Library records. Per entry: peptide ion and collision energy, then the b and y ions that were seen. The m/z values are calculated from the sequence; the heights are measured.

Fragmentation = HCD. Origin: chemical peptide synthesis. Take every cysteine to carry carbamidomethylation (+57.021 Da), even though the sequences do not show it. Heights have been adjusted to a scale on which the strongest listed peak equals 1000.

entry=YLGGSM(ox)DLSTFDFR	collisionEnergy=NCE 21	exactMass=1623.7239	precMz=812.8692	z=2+
mz & Int. & Annotation \\
175.1190 & 80 & y1+ \\
277.1547 & 320 & b2+ \\
322.1874 & 470 & y2+ \\
334.1761 & 100 & b3+ \\
391.1976 & 60 & b4+ \\
437.2143 & 170 & y3+ \\
478.2296 & 50 & b5+ \\
574.2581 & 30 & y9++ \\
584.2827 & 130 & y4+ \\
617.7740 & 40 & y10++ \\
625.2650 & 50 & b6+ \\
646.2848 & 40 & y11++ \\
674.7955 & 1000 & y12++ \\
685.3304 & 210 & y5+ \\
731.3376 & 260 & y13++ \\
740.2920 & 90 & b7+ \\
772.3624 & 530 & y6+ \\
853.3760 & 140 & b8+ \\
885.4465 & 130 & y7+ \\
940.4081 & 40 & b9+ \\
1000.4734 & 150 & y8+ \\
1041.4557 & 20 & b10+ \\
1147.5088 & 100 & y9+ \\
1188.5242 & 30 & b11+ \\
1234.5409 & 80 & y10+ \\
1291.5624 & 90 & y11+ \\
1303.5511 & 140 & b12+ \\
1348.5837 & 480 & y12+ \\
1450.6195 & 20 & b13+ \\
//

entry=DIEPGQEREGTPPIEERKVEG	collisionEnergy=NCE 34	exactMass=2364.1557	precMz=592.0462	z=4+
mz & Int. & Annotation \\
205.0819 & 30 & y2+ \\
229.1183 & 480 & b2+ \\
294.6768 & 20 & y5++ \\
304.1503 & 20 & y3+ \\
358.1609 & 70 & b3+ \\
359.1981 & 40 & y6++ \\
385.2119 & 10 & y10+++ \\
423.7194 & 20 & y7++ \\
432.2453 & 20 & y4+ \\
455.2137 & 30 & b4+ \\
528.7878 & 240 & y9++ \\
532.9495 & 20 & y14+++ \\
575.9637 & 30 & y15+++ \\
577.3142 & 1000 & y10++ \\
588.3464 & 40 & y5+ \\
637.6570 & 100 & y17+++ \\
656.3488 & 40 & y12++ \\
670.0080 & 660 & y18+++ \\
713.0222 & 30 & y19+++ \\
717.3890 & 90 & y6+ \\
798.9207 & 40 & y14++ \\
846.4316 & 180 & y7+ \\
863.4420 & 40 & y15++ \\
927.4713 & 30 & y16++ \\
955.9819 & 140 & y17++ \\
959.5156 & 110 & y8+ \\
1056.5684 & 280 & y9+ \\
1153.6212 & 60 & y10+ \\
//

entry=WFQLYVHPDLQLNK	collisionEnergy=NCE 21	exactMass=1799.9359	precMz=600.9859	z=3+
mz & Int. & Annotation \\
147.1128 & 20 & y1+ \\
261.1557 & 10 & y2+ \\
334.1550 & 430 & b2+ \\
414.2347 & 100 & y7++ \\
462.2136 & 120 & b3+ \\
482.7642 & 80 & y8++ \\
487.7478 & 50 & b7++ \\
532.2984 & 70 & y9++ \\
575.2977 & 30 & b4+ \\
613.8300 & 210 & y10++ \\
615.3824 & 20 & y5+ \\
670.3721 & 450 & y11++ \\
734.4014 & 1000 & y12++ \\
807.9355 & 400 & y13++ \\
827.4622 & 120 & y7+ \\
827.9225 & 30 & b13++ \\
964.5211 & 30 & y8+ \\
//

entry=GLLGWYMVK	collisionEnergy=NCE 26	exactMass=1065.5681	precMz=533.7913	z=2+
mz & Int. & Annotation \\
147.1128 & 90 & y1+ \\
171.1128 & 290 & b2+ \\
246.1812 & 40 & y2+ \\
284.1969 & 80 & b3+ \\
341.2183 & 30 & b4+ \\
363.6858 & 20 & y5++ \\
377.2217 & 60 & y3+ \\
448.7386 & 290 & y7++ \\
505.2806 & 20 & y8++ \\
527.2977 & 10 & b5+ \\
540.2850 & 110 & y4+ \\
726.3643 & 190 & y5+ \\
783.3858 & 1000 & y6+ \\
896.4698 & 580 & y7+ \\
//

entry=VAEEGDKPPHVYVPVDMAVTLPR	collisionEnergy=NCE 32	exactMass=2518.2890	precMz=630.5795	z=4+
mz & Int. & Annotation \\
171.1128 & 120 & b2+ \\
175.1190 & 90 & y1+ \\
243.6554 & 20 & y4++ \\
272.1717 & 200 & y2+ \\
293.1896 & 40 & y5++ \\
300.1554 & 50 & b3+ \\
385.2558 & 210 & y3+ \\
429.1980 & 40 & b4+ \\
486.3035 & 1000 & y4+ \\
530.7565 & 60 & b10++ \\
578.2896 & 10 & b16+++ \\
580.2908 & 120 & b11++ \\
585.3719 & 620 & y5+ \\
601.2464 & 30 & b6+ \\
656.4090 & 290 & y6+ \\
661.8224 & 310 & b12++ \\
711.3566 & 650 & b13++ \\
712.3541 & 170 & b20+++ \\
729.3414 & 60 & b7+ \\
759.8830 & 30 & b14++ \\
787.4495 & 50 & y7+ \\
866.9307 & 740 & b16++ \\
902.4764 & 90 & y8+ \\
932.4509 & 150 & b17++ \\
967.9695 & 80 & b18++ \\
1060.5059 & 40 & b10+ \\
1159.5742 & 50 & b11+ \\
1322.6376 & 30 & b12+ \\
1421.7059 & 150 & b13+ \\
//

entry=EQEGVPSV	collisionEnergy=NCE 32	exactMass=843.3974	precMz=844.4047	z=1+
mz & Int. & Annotation \\
205.1183 & 100 & y2+ \\
258.1085 & 300 & b2+ \\
302.1711 & 1000 & y3+ \\
387.1510 & 60 & b3+ \\
401.2395 & 30 & y4+ \\
444.1725 & 220 & b4+ \\
543.2409 & 160 & b5+ \\
//

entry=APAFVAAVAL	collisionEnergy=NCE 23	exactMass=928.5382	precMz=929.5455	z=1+
mz & Int. & Annotation \\
387.2027 & 30 & b4+ \\
486.2711 & 220 & b5+ \\
543.3501 & 20 & y6+ \\
557.3082 & 290 & b6+ \\
628.3453 & 470 & b7+ \\
727.4138 & 1000 & b8+ \\
798.4509 & 430 & b9+ \\
//